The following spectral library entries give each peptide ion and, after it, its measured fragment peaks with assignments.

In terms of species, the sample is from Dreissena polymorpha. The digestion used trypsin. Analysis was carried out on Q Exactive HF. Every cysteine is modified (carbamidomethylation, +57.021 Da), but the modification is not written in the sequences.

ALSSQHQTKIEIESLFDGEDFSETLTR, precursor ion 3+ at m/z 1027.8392
213.087: I = 0.140
215.139: I = 0.110 "TL internal"
217.082: I = 0.069 "ES internal"
243.133: I = 0.181 "IE internal"
272.161: I = 0.074 "b3"
276.167: I = 0.072 "y2"
299.172: I = 0.084
312.156: I = 0.081
346.125: I = 0.452
445.193: I = 0.074
490.299: I = 0.154 "y4"
533.272: I = 0.079
600.310: I = 0.136
612.325: I = 0.132 "b11++"
619.338: I = 0.097 "y5"
624.317: I = 0.132 "b6"
654.867: I = 0.090
706.367: I = 0.212 "y6"
727.350: I = 0.198
733.379: I = 0.074 "b13++"
752.369: I = 0.159 "b7"
768.403: I = 0.077 "b14-NH3++"
776.900: I = 0.094 "b14++"
835.415: I = 0.106 "b8-H2O"
840.433: I = 0.102
853.435: I = 0.571 "y7"
870.441: I = 0.157
878.400: I = 0.163
964.487: I = 0.077 "b17++"
968.469: I = 0.354 "y8"
981.523: I = 0.140 "b9"
982.512: I = 0.086
991.480: I = 0.172
997.494: I = 0.090
1006.002: I = 0.213
1019.490: I = 0.088
1039.516: I = 0.075
1053.532: I = 0.089
1076.591: I = 0.145 "b10-H2O"
1077.579: I = 0.093 "b10-NH3"
1094.593: I = 0.102 "b10"
1097.518: I = 0.172 "y9"
1154.534: I = 0.914 "y10"
1223.641: I = 0.166 "b11"
1231.673: I = 0.135
1257.603: I = 0.073
1266.648: I = 0.145
1269.561: I = 0.789 "y11"
1271.547: I = 0.127
1279.635: I = 0.200
1292.641: I = 0.132
1309.669: I = 0.083
1311.676: I = 0.075
1312.685: I = 0.090
1336.680: I = 0.123
1398.627: I = 0.076 "y12-H2O"
1416.624: I = 1.000 "y12"
1465.750: I = 0.099 "b13"
1529.722: I = 0.172 "y13"
1570.749: I = 0.117
1616.752: I = 0.252 "y14"
1666.892: I = 0.155
1745.802: I = 0.147 "y15"
1746.781: I = 0.098
Conf.: 99%

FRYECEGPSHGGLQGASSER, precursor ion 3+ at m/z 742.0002
159.092: I = 0.057
175.072: I = 0.019
175.119: I = 0.141 "y1"
225.170: I = 0.016
226.155: I = 0.040
244.165: I = 0.162
299.061: I = 0.043
370.257: I = 0.077
398.251: I = 0.169
405.735: I = 0.018
411.204: I = 0.018
413.241: I = 0.024
414.248: I = 1.000
428.229: I = 0.018
472.258: I = 0.018
478.224: I = 0.017 "y4"
549.769: I = 0.059 "y11++"
556.337: I = 0.165
584.333: I = 0.165
589.344: I = 0.024
596.289: I = 0.049 "b4"
606.285: I = 0.112 "y6"
609.257: I = 0.021
618.266: I = 0.066
631.831: I = 0.018
632.250: I = 0.019
632.350: I = 0.048
650.291: I = 0.027
660.770: I = 0.020 "b11++"
670.326: I = 0.017 "y14++"
689.288: I = 0.064 "b12++"
698.306: I = 0.018
699.401: I = 0.042
718.390: I = 0.046
731.832: I = 0.018
734.341: I = 0.104 "y7"
744.363: I = 0.018
745.824: I = 0.018 "b13++"
761.387: I = 0.026
827.498: I = 0.017
847.414: I = 0.043 "y8"
857.366: I = 0.019 "a6"
885.358: I = 0.070 "b6"
890.438: I = 0.086
904.446: I = 0.086 "y9"
916.416: I = 0.021
917.407: I = 0.024 "b17++"
933.437: I = 0.023
934.431: I = 0.027
942.373: I = 0.119 "b7"
944.445: I = 0.024 "y10-NH3"
961.467: I = 0.338 "y10"
989.509: I = 0.018
1098.497: I = 0.079
1108.452: I = 0.060 "b9-H2O"
1109.440: I = 0.026 "b9-NH3"
1126.464: I = 0.129 "b9"
1185.549: I = 0.044 "y12"
1239.594: I = 0.020
1240.597: I = 0.023
1338.625: I = 0.017
1354.621: I = 0.331
1380.595: I = 0.121
1397.631: I = 0.251
Conf.: 99%

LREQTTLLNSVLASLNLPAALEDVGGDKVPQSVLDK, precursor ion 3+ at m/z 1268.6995
262.139: I = 0.067 "y2"
304.976: I = 0.084
315.167: I = 0.057 "LNS internal"
375.227: I = 0.209 "y3"
499.284: I = 0.056
561.320: I = 0.059 "y5"
569.815: I = 0.199 "b10-H2O++"
597.284: I = 0.086 "PAALED internal"
619.353: I = 0.102 "b11-H2O++"
619.847: I = 0.095 "b11-NH3++"
628.348: I = 0.183 "b5"
640.332: I = 0.089 "PQSVLD internal"
671.370: I = 0.082 "y13++"
685.396: I = 0.070
720.413: I = 0.057 "b13++"
728.889: I = 0.054 "y14++"
754.925: I = 0.070 "b14-H2O++"
755.424: I = 0.090 "b14-NH3++"
786.436: I = 1.000 "y7"
842.474: I = 0.089 "b7"
885.487: I = 0.069 "y8"
934.040: I = 0.067 "b17++"
934.540: I = 0.161
949.505: I = 0.062
955.568: I = 0.097 "b8"
969.505: I = 0.279 "y19++"
1013.591: I = 0.086 "y9"
1026.559: I = 0.070
1036.535: I = 0.071
1053.530: I = 0.094
1069.610: I = 0.095 "b9"
1070.583: I = 0.077
1107.581: I = 0.201
1138.627: I = 0.063 "b10-H2O"
1152.593: I = 0.230
1153.580: I = 0.072
1156.619: I = 0.167 "b10"
1174.561: I = 0.096
1220.667: I = 0.097
1227.713: I = 0.070 "a11"
1242.673: I = 0.250 "y12"
1243.661: I = 0.177
1255.700: I = 0.359 "b11"
1341.766: I = 0.210
1342.715: I = 0.067
1368.770: I = 0.238 "b12"
1369.788: I = 0.267
1412.823: I = 0.075
1439.818: I = 0.195 "b13"
1440.809: I = 0.226
1456.772: I = 0.164 "y14"
1509.835: I = 0.170 "b29++"
1585.773: I = 0.073
1586.778: I = 0.079
1639.931: I = 0.071 "b15"
1698.883: I = 0.069 "y16"
1753.992: I = 0.200 "b16"
1754.960: I = 0.190
1792.901: I = 0.073
1839.056: I = 0.252
1867.071: I = 0.333 "b17"
1868.075: I = 0.426 "b17 isotope"
1938.029: I = 0.541 "y19"
1939.007: I = 0.506
Conf.: 99%

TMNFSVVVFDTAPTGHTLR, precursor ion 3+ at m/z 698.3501
147.113: I = 0.160
157.097: I = 0.583
159.091: I = 0.307
171.077: I = 0.141
171.113: I = 0.085
171.149: I = 0.182
172.072: I = 0.183
173.129: I = 0.322
175.119: I = 0.690 "y1"
183.149: I = 0.159
185.091: I = 0.076
185.165: I = 0.083
187.107: I = 0.204
187.144: I = 0.152
197.128: I = 0.086
199.144: I = 0.080
199.180: I = 0.085
201.123: I = 0.210
205.100: I = 0.450 "a2"
211.144: I = 0.092
215.138: I = 0.170
216.099: I = 0.086
221.127: I = 0.082
226.119: I = 0.076
228.134: I = 0.161
233.096: I = 0.320 "b2"
234.123: I = 0.206
240.133: I = 0.228
262.118: I = 0.169
286.176: I = 0.222 "SVV internal"
288.204: I = 0.436 "y2"
317.186: I = 0.092
331.138: I = 0.206
347.137: I = 0.185 "b3"
417.244: I = 0.087
502.279: I = 0.227
504.287: I = 0.080
531.266: I = 0.085
548.281: I = 0.187
583.336: I = 0.120 "y5"
661.380: I = 0.282
670.336: I = 0.221
681.344: I = 0.205
694.346: I = 0.182
760.434: I = 0.160
781.433: I = 1.000 "y7"
839.545: I = 0.325
840.534: I = 0.209
841.417: I = 0.300
851.458: I = 0.089
852.472: I = 0.314 "y8"
894.418: I = 0.195 "b17-H2O++"
942.466: I = 0.429
948.508: I = 0.159
953.511: I = 0.369 "y9"
1068.541: I = 0.400 "y10"
1079.537: I = 0.371
1092.564: I = 0.146
1198.577: I = 0.188 "y11-NH3"
1215.612: I = 0.536 "y11"
1217.600: I = 0.152
1314.679: I = 0.289 "y12"
1402.653: I = 0.178
1413.746: I = 0.082 "y13"
Conf.: 90%